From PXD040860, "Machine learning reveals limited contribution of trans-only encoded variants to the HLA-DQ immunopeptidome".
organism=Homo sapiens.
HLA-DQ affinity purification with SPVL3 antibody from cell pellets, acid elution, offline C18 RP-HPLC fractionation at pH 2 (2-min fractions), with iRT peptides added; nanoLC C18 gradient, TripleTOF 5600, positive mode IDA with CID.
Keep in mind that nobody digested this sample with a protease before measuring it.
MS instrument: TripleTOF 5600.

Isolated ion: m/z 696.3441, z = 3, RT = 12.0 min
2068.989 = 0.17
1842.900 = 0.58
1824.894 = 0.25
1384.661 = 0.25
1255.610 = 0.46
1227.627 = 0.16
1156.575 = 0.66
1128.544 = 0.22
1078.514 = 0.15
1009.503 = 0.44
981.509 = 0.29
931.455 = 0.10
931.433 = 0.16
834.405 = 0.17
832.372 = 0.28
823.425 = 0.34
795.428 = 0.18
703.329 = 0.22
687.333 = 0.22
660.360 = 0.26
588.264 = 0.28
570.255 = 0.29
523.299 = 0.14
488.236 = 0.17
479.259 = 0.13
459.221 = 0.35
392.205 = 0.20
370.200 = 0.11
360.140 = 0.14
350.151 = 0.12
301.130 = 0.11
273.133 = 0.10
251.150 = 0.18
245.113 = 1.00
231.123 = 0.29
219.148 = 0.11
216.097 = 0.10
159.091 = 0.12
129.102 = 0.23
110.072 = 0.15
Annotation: imm. H 110.07; imm. W 159.09; int(SQ) 216.10; y2 245.11; int(HL) 251.15; int(HY-CO) 273.13; int(HY) 301.13; int(YW) 350.15; y3 360.14; b4-H2O 392.21; int(SQKD) 459.22; y4 488.24; b5 523.30; b6 660.36; y6 703.33; a7 795.43; b7 823.43; y7 832.37; y8 931.43; a8 981.51; b8 1009.50; y9 1078.51; b9 1156.58; b15-H2O 1824.89; b15 1842.90
ID: GSKHLHYWFVESQKDPE
Conf.: almost certain, 99%
Formula: C96H135N25O28
Monoisotopic mass: 2085.9908 Da
Explained intensity: 68%
Protein's organism: Homo sapiens